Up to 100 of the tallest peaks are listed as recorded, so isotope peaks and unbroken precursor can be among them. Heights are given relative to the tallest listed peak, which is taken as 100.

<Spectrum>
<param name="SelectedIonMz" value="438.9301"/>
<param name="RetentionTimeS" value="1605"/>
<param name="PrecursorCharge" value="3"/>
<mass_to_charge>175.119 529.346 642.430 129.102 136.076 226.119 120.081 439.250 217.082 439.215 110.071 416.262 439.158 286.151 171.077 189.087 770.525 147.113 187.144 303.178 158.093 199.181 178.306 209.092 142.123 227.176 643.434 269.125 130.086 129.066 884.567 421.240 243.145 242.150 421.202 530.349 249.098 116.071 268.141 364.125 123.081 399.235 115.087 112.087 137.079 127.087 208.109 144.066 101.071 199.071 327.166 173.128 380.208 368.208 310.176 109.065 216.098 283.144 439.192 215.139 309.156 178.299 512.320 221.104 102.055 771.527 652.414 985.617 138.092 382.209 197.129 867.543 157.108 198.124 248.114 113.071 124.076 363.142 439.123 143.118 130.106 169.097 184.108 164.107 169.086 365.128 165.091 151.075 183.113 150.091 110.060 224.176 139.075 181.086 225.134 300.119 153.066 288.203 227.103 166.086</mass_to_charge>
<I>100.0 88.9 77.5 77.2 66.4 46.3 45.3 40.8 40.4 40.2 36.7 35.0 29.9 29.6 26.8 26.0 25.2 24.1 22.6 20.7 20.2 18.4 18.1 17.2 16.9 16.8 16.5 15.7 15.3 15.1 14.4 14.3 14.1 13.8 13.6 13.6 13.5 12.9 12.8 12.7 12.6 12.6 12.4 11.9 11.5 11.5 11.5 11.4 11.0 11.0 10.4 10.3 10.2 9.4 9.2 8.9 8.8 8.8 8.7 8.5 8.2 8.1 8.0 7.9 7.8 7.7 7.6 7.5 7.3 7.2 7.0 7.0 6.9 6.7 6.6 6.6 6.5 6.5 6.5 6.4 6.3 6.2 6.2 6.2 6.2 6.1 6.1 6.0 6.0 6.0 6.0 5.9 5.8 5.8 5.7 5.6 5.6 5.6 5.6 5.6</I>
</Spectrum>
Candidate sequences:
  ITDTNKLLLQR 99%
Chemical formula: C57H103N17O18 | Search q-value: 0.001 | Taxon: Scylla paramamosain | Precursor neutral mass: 1313.768 Da | Residues the ladder does not order: I1-T2
Ion assignments: 175.119 [y1] | 529.346 [y4] | 642.430 [y5] | 416.262 [y3] | 286.151 [y2-NH3] | 770.525 [y6] | 187.144 [a2] | 303.178 [y2] | 158.093 [y1-NH3] | 643.434 [y5 iso1] | 884.567 [y7] | 530.349 [y4 iso1] | 399.235 [y3-NH3] | 112.087 [imm. R-NH3] | 101.071 [imm. Q] | 215.139 [b2] | 512.320 [y4-NH3] | 771.527 [y6 iso1] | 985.617 [y8] | 197.129 [b2-H2O] | 867.543 [y7-NH3] | 157.108 [y1-H2O]

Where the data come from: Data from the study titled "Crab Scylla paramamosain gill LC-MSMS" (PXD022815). The sample was sourced from Scylla paramamosain. Gill proteins extracted with 8 M urea and sonication, cleaned up, separated by SDS-PAGE in five fractions, in-gel trypsin digestion, fractions pooled; C18 nanoLC with 194 min gradient on Orbitrap Fusion Lumos, DDA HCD; MaxQuant LFQ. Digestion was done with trypsin. Data were collected with HCD fragmentation on Orbitrap Fusion Lumos.